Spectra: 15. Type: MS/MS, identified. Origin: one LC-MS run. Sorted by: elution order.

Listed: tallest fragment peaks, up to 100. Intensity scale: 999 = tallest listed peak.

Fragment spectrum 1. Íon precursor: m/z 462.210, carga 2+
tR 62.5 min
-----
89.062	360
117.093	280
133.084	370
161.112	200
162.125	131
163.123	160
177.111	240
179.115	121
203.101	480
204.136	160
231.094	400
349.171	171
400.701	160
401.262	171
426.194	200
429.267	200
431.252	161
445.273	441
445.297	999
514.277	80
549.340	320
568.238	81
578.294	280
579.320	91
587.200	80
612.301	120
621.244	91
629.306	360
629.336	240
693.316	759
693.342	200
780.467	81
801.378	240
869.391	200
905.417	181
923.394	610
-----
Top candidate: TEDM[Oxidation]GVAGK (90%)
Marked peaks:
m/z 693.316: y7
m/z 203.101: a2
m/z 231.094: b2
m/z 578.294: y6
m/z 204.136: y2

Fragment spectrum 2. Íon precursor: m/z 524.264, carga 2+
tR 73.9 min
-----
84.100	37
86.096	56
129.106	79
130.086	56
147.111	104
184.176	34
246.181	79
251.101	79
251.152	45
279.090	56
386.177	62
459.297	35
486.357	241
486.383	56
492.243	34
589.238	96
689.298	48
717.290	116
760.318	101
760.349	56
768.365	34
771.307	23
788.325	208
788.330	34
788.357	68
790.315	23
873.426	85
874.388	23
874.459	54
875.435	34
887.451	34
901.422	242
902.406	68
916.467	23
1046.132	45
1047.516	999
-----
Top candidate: MADRDQAIK (98%)
Marked peaks:
m/z 1047.516: prec
m/z 901.422: b8
m/z 717.290: b6
m/z 147.111: y1
m/z 589.238: b5
m/z 86.096: imm(L/I)
m/z 130.086: y1-NH3
m/z 689.298: a6
m/z 459.297: y4
m/z 788.330: b7
m/z 771.307: b7-NH3
m/z 916.467: y8

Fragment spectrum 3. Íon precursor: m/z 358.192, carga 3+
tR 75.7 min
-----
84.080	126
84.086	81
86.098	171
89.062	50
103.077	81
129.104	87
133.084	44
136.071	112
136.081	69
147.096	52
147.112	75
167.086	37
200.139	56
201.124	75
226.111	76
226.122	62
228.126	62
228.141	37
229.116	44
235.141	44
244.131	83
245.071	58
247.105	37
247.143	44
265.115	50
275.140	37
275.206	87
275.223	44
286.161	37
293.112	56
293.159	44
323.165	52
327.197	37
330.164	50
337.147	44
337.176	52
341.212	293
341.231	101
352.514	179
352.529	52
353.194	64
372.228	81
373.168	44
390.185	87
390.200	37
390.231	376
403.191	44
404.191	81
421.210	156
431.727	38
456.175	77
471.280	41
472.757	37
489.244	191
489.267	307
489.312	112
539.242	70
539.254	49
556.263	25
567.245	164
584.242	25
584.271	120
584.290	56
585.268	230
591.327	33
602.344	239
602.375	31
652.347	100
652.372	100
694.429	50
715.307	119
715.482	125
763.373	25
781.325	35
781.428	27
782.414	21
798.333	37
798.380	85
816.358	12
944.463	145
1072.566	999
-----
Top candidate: KYEYVDKK (99%)
Marked peaks:
m/z 1072.566: prec
m/z 390.231: y3
m/z 352.514: prec-NH3 3+
m/z 567.245: b4-NH3
m/z 421.210: b3
m/z 944.463: y7
m/z 84.080: imm(K-NH3)
m/z 584.271: b4
m/z 489.312: y4
m/z 652.372: y5
m/z 275.206: y2
m/z 798.380: b6
m/z 372.228: y3-H2O
m/z 456.175: internal YEY
m/z 147.112: y1
m/z 403.191: b3-H2O
m/z 275.140: b2-NH3

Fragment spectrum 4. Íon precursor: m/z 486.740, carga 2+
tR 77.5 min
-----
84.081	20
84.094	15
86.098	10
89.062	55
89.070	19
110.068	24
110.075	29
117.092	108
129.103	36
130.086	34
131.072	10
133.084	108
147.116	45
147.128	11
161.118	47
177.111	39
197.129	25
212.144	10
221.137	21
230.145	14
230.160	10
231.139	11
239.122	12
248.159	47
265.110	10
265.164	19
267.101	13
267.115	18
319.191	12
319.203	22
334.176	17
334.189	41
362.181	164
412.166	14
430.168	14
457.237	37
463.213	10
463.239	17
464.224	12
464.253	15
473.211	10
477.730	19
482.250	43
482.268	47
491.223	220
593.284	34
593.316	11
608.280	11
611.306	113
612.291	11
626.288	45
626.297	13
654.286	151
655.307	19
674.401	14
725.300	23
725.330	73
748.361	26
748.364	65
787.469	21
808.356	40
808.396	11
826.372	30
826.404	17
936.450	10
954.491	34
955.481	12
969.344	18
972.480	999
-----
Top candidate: [Gln->pyro-Glu]-QLHEYATK (99%)
Marked peaks:
m/z 972.480: prec
m/z 491.223: b4
m/z 362.181: b3
m/z 654.286: b5
m/z 611.306: y5
m/z 725.330: b6
m/z 748.364: y6
m/z 482.268: y4
m/z 248.159: y2
m/z 334.189: a3
m/z 808.356: b7-H2O
m/z 129.103: y1-H2O
m/z 593.284: y5-H2O
m/z 130.086: y1-NH3
m/z 826.372: b7
m/z 197.129: a2
m/z 319.203: y3
m/z 84.081: imm(K-NH3)
m/z 477.730: prec-H2O 2+
m/z 464.253: y4-H2O
m/z 626.297: a5
m/z 86.098: imm(L/I)
m/z 473.211: b4-H2O

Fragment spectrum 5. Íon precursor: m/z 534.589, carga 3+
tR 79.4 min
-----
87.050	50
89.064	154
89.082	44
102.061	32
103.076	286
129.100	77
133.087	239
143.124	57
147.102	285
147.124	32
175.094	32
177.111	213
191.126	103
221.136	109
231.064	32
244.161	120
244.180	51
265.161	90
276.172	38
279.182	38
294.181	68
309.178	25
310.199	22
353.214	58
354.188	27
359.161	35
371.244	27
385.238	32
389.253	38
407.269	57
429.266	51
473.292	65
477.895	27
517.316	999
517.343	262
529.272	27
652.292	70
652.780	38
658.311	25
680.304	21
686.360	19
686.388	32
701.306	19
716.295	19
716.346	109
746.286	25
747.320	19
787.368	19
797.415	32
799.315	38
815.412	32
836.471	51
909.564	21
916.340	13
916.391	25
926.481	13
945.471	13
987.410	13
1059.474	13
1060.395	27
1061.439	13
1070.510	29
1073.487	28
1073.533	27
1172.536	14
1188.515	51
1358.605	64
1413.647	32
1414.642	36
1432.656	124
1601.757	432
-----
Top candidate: AVKDDEEEAKNEPK (90%)
Marked peaks:
m/z 244.161: y2
m/z 716.346: y12 2+
m/z 652.292: y11 2+
m/z 1358.605: b12
m/z 1188.515: y10
m/z 1414.642: y12-NH3
m/z 797.415: y7-H2O
m/z 686.388: y6
m/z 815.412: y7
m/z 1413.647: y12-H2O
m/z 477.895: y12 3+
m/z 529.272: b5
m/z 658.311: b6
m/z 916.391: b8
m/z 987.410: b9

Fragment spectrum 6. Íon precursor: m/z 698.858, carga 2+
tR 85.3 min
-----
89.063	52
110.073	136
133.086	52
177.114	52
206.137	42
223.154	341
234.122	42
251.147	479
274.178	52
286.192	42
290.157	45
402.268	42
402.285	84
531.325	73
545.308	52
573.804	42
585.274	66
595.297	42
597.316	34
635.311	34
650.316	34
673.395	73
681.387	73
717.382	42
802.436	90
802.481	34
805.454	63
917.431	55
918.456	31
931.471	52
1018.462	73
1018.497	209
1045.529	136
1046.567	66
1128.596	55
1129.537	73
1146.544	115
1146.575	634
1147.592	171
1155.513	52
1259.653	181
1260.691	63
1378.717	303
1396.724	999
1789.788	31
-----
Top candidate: HLTNEEAAEVRK (99%)
Marked peaks:
m/z 1146.575: y10
m/z 251.147: b2
m/z 223.154: a2
m/z 1259.653: y11
m/z 110.073: imm(H)
m/z 1045.529: y9
m/z 802.436: y7
m/z 402.285: y3
m/z 673.395: y6
m/z 531.325: y4
m/z 1129.537: y10-NH3
m/z 931.471: y8
m/z 286.192: y2-NH3

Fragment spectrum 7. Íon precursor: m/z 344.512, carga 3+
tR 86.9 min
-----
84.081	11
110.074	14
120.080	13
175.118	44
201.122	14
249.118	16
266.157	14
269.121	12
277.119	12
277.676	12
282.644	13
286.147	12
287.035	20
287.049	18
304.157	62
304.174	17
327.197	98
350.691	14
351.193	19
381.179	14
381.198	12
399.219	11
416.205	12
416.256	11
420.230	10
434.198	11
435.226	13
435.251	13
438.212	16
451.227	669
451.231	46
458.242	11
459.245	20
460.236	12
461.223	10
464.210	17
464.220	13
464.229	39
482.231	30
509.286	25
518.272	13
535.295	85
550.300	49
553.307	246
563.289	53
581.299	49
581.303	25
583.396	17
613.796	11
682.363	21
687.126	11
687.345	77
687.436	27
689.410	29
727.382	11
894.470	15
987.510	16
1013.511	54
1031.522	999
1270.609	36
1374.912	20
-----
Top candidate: HKDTVFER (90%)
Marked peaks:
m/z 1031.522: prec
m/z 553.307: a5
m/z 304.157: y2
m/z 563.289: b5-H2O
m/z 550.300: y4
m/z 451.231: y3
m/z 175.118: y1
m/z 464.229: b4-H2O
m/z 482.231: b4
m/z 581.303: b5
m/z 894.470: y7
m/z 266.157: b2
m/z 110.074: imm(H)
m/z 120.080: imm(F)
m/z 282.644: b5-NH3 2+
m/z 286.147: y2-H2O
m/z 84.081: imm(K-NH3)
m/z 434.198: y3-NH3

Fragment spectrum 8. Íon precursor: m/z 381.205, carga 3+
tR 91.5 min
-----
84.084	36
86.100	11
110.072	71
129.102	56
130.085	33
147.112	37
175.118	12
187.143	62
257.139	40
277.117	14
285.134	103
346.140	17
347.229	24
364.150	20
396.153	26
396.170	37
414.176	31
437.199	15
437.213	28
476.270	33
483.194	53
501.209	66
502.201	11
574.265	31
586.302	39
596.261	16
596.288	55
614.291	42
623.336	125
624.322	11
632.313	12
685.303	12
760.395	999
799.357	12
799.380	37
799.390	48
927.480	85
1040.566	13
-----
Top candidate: TLKPQHFDR (90%)
Marked peaks:
m/z 927.480: y7
m/z 110.072: imm(H)
m/z 187.143: a2
m/z 799.380: y6
m/z 574.265: y4
m/z 437.213: y3
m/z 1040.566: y8
m/z 175.118: y1
m/z 685.303: y5-NH3

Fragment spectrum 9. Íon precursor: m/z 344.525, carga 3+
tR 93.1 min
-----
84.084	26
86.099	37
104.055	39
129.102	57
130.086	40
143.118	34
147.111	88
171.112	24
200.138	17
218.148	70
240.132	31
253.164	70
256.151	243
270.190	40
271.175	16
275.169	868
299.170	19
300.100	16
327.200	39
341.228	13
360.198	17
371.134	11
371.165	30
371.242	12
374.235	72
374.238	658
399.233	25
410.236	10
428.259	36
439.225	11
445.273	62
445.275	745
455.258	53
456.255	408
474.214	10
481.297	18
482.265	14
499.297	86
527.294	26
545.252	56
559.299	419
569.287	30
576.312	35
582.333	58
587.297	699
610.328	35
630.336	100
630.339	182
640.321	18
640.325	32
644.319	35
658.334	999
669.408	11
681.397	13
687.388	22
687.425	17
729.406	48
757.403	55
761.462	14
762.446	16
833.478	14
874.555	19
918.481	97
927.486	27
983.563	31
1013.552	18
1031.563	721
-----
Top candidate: IREGMAVGAK (99%)
Marked peaks:
m/z 658.334: b6
m/z 275.169: y3
m/z 445.275: y5
m/z 1031.563: prec
m/z 587.297: b5
m/z 374.238: y4
m/z 559.299: y6-NH3
m/z 456.255: b4
m/z 630.336: a6
m/z 918.481: y9
m/z 147.111: y1
m/z 218.148: y2
m/z 253.164: b2-NH3
m/z 129.102: y1-H2O
m/z 757.403: b7
m/z 729.406: a7
m/z 130.086: y1-NH3
m/z 270.190: b2
m/z 104.055: imm(M)
m/z 86.099: imm(L/I)
m/z 428.259: a4
m/z 576.312: y6
m/z 143.118: internal AV-CO
m/z 640.325: b6-H2O
m/z 569.287: b5-H2O
m/z 399.233: b3
m/z 171.112: internal AV
m/z 299.170: internal AVGA
m/z 200.138: y2-H2O
m/z 371.242: a3
m/z 439.225: b4-NH3

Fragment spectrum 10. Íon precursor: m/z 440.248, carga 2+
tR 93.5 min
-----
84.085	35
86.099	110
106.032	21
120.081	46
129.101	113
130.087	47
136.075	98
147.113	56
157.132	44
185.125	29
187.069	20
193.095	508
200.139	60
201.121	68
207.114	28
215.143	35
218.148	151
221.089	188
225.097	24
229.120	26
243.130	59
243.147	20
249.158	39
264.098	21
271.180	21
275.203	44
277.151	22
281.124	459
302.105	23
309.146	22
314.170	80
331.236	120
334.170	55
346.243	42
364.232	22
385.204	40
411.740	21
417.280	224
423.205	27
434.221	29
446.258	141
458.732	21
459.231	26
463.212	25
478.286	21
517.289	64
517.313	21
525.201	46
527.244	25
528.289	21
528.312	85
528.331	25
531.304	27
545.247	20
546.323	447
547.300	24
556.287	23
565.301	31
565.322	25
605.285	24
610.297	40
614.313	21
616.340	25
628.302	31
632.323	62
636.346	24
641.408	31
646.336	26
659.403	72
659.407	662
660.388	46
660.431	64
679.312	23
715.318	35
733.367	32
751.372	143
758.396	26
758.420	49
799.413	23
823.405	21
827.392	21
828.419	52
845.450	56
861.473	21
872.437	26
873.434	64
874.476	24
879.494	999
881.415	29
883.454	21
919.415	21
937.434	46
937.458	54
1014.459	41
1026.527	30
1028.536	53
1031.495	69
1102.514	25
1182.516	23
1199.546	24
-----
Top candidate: GYLEAAKK (99%)
Marked peaks:
m/z 879.494: prec
m/z 659.407: y6
m/z 193.095: a2
m/z 546.323: y5
m/z 417.280: y4
m/z 221.089: b2
m/z 129.101: y1-H2O
m/z 86.099: imm(L/I)
m/z 136.075: imm(Y)
m/z 528.312: y5-H2O
m/z 314.170: internal LEA
m/z 147.113: y1
m/z 334.170: b3
m/z 130.087: y1-NH3
m/z 275.203: y2
m/z 346.243: y3
m/z 385.204: internal LEAA
m/z 641.408: y6-H2O
m/z 463.212: b4
m/z 605.285: b6
m/z 411.740: y7 2+

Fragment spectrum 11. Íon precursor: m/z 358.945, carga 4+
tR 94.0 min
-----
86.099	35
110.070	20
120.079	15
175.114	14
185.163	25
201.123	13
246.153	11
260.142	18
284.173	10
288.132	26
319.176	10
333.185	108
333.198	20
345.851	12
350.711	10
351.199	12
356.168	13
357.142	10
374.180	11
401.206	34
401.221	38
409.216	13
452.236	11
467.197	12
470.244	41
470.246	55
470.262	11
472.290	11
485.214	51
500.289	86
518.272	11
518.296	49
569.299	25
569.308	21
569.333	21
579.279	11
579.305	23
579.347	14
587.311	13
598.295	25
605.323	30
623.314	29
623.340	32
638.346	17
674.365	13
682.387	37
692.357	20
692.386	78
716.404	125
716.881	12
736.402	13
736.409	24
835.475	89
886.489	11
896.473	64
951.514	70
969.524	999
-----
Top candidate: QNNQIVITTHHK (90%)
Marked peaks:
m/z 835.475: y7
m/z 485.214: b4
m/z 86.099: imm(L/I)
m/z 605.323: y5-H2O
m/z 623.314: y5
m/z 598.295: b5
m/z 736.409: y6
m/z 110.070: imm(H)
m/z 587.311: y10-NH3 2+
m/z 716.881: prec 2+
m/z 467.197: b4-H2O
m/z 284.173: y2

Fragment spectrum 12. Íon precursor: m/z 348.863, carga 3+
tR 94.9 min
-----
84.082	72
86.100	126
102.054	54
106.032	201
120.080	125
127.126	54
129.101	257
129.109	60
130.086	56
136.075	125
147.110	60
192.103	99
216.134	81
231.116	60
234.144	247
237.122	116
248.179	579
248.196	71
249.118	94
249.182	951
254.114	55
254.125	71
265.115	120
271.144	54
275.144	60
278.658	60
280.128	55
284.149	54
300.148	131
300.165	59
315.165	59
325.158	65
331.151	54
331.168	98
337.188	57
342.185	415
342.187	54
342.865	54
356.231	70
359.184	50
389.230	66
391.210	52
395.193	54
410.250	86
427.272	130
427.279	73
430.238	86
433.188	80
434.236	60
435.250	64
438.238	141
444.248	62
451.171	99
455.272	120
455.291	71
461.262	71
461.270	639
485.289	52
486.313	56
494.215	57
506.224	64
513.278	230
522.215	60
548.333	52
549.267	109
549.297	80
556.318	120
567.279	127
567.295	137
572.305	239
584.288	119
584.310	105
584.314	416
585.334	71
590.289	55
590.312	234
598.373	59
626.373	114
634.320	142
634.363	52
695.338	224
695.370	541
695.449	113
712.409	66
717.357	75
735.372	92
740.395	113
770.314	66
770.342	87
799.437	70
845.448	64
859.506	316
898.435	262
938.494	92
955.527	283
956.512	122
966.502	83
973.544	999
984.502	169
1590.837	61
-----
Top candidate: ANRLEINSK (99%)
Marked peaks:
m/z 973.544: y8
m/z 461.270: y4
m/z 584.314: b5
m/z 859.506: y7
m/z 955.527: y8-H2O
m/z 129.101: y1-H2O
m/z 234.144: y2
m/z 572.305: y5-H2O
m/z 590.312: y5
m/z 513.278: internal NRLE
m/z 567.295: b5-NH3
m/z 956.512: y8-NH3
m/z 556.318: a5
m/z 455.272: b4
m/z 216.134: y2-H2O
m/z 427.279: a4
m/z 325.158: b3-NH3
m/z 444.248: y4-NH3
m/z 147.110: y1
m/z 315.165: internal INS
m/z 130.086: y1-NH3
m/z 102.054: imm(E)
m/z 284.149: b5-NH3 2+
m/z 342.187: b3
m/z 342.865: prec-H2O 3+

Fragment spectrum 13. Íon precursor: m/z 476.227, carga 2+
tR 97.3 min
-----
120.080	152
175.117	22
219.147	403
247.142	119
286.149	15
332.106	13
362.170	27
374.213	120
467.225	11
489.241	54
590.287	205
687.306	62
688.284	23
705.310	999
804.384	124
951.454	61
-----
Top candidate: FVDTDAQR (99%)
Marked peaks:
m/z 705.310: y6
m/z 219.147: a2
m/z 590.287: y5
m/z 120.080: imm(F)
m/z 804.384: y7
m/z 374.213: y3
m/z 247.142: b2
m/z 687.306: y6-H2O
m/z 951.454: prec
m/z 489.241: y4
m/z 362.170: b3
m/z 688.284: y6-NH3
m/z 175.117: y1
m/z 286.149: y2-NH3
m/z 332.106: internal DTD
m/z 467.225: prec-H2O 2+

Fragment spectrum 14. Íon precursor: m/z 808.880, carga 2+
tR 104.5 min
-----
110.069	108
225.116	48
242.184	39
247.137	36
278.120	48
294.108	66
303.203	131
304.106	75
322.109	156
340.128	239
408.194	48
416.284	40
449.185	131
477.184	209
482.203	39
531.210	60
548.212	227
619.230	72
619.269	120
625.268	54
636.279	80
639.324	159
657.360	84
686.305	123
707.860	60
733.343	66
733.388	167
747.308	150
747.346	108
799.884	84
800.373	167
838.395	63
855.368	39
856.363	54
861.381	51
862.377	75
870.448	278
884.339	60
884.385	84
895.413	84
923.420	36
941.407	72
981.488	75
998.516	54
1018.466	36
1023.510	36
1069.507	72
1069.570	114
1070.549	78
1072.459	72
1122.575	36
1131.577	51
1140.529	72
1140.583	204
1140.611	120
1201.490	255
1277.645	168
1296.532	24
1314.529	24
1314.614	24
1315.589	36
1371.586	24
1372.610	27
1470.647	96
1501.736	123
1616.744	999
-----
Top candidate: DSHHAAQHGMELGVK (99%)
Marked peaks:
m/z 870.448: y8
m/z 1201.490: b11
m/z 340.128: b3
m/z 548.212: b5
m/z 477.184: b4
m/z 1140.583: y11
m/z 1277.645: y12
m/z 733.388: y7
m/z 800.373: prec-NH3 2+
m/z 639.324: y12 2+
m/z 322.109: b3-H2O
m/z 747.308: b7
m/z 303.203: y3
m/z 686.305: b13 2+
m/z 1501.736: y14
m/z 619.269: b6
m/z 110.069: imm(H)
m/z 1470.647: b14
m/z 799.884: prec-H2O 2+
m/z 884.385: b8
m/z 981.488: y9-NH3
m/z 1072.459: b10
m/z 941.407: b9
m/z 707.860: y13 2+
m/z 998.516: y9
m/z 416.284: y4
m/z 1122.575: y11-H2O
m/z 1371.586: b13
m/z 1296.532: b12-H2O

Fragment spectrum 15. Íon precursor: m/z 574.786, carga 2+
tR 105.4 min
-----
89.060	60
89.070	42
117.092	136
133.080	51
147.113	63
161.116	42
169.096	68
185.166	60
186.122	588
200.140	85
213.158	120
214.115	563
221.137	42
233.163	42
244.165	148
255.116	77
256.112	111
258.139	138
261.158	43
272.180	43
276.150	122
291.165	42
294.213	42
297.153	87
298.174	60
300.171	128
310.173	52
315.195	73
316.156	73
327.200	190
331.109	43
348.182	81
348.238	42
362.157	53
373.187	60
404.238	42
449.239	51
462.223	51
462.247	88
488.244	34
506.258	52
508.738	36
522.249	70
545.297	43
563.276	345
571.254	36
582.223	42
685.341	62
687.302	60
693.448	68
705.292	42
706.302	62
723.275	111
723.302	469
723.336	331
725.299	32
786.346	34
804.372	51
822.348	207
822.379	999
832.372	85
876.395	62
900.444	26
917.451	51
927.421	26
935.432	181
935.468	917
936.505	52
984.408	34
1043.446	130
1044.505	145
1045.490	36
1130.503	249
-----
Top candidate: NVIVC[Carbamidomethyl]GGTGSGK (99%)
Marked peaks:
m/z 822.379: y9
m/z 935.468: y10
m/z 186.122: a2
m/z 214.115: b2
m/z 723.302: y8
m/z 563.276: y7
m/z 327.200: b3
m/z 213.158: internal VI
m/z 348.182: y4
m/z 147.113: y1
m/z 185.166: internal VI-CO
m/z 373.187: internal IVC[Carbamidomethyl]
m/z 362.157: y8 2+
m/z 310.173: b3-NH3
m/z 506.258: y6
m/z 449.239: y5
m/z 804.372: y9-H2O
m/z 917.451: y10-H2O
m/z 291.165: y3
m/z 705.292: y8-H2O
m/z 488.244: y6-H2O
m/z 927.421: b10-H2O

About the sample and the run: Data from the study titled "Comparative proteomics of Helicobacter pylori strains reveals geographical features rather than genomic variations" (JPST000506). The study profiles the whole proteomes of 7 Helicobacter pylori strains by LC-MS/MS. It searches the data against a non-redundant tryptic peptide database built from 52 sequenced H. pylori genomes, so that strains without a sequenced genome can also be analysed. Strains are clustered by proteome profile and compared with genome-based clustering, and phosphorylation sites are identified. The sample: organism: Helicobacter pylori. The proteins underwent trypsin digestion.